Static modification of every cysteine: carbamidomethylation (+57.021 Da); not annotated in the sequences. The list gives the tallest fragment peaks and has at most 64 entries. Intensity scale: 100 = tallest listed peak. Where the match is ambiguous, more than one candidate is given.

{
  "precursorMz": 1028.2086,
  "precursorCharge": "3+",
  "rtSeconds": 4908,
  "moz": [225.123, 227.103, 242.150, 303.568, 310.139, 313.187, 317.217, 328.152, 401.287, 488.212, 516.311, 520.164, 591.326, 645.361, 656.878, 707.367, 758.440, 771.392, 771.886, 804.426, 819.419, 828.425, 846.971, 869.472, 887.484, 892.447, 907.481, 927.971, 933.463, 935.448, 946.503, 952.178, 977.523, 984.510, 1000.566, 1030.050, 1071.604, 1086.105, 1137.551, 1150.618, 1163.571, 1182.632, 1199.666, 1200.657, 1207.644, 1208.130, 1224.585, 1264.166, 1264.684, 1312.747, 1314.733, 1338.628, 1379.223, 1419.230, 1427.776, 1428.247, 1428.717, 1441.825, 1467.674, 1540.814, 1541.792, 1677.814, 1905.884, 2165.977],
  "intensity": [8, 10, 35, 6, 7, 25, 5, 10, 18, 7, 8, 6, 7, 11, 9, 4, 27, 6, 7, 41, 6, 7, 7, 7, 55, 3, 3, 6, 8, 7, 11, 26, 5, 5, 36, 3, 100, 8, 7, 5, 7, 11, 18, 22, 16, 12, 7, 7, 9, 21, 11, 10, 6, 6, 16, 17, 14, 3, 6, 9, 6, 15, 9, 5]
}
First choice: DLPETLNELHLDHN[Deamidated]KIQAIELEDLLR
Confidence: 95%
Could also be: none close
Modifications: deamidation on N14 | Chemical formula: C135H220N36O46 | Precursor mass error: +1.9 ppm | Species: Homo sapiens | Precursor neutral mass: 3081.604 Da
Assignments:
1071.604 y9
887.484 y7
1000.566 y8
242.150 int. IQ
758.440 y6
313.187 int. IQA
1312.747 y11
1199.666 y10
401.287 y3
1207.644 y20^2
1182.632 y10-NH3
645.361 y5
227.103 int. PE
328.152 int. PET
656.878 y11^2
1086.105 y18^2
933.463 b16-H2O^2
516.311 y4
1264.166 y21^2
591.326 y10-H2O^2
310.139 int. PET-H2O
846.971 y14^2
869.472 y7-H2O
1419.230 y24-NH3^2
1379.223 y23^2
1150.618 y19^2

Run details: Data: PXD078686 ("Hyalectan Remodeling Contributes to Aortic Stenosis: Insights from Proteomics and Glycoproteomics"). Sample from Homo sapiens. Sample details: material: aortic valve leaflet; extract: 4 M guanidine hydrochloride extract (core matrisome), deglycosylated. Proteins were cut into peptides with trypsin. Acquired on Q Exactive HF with HCD.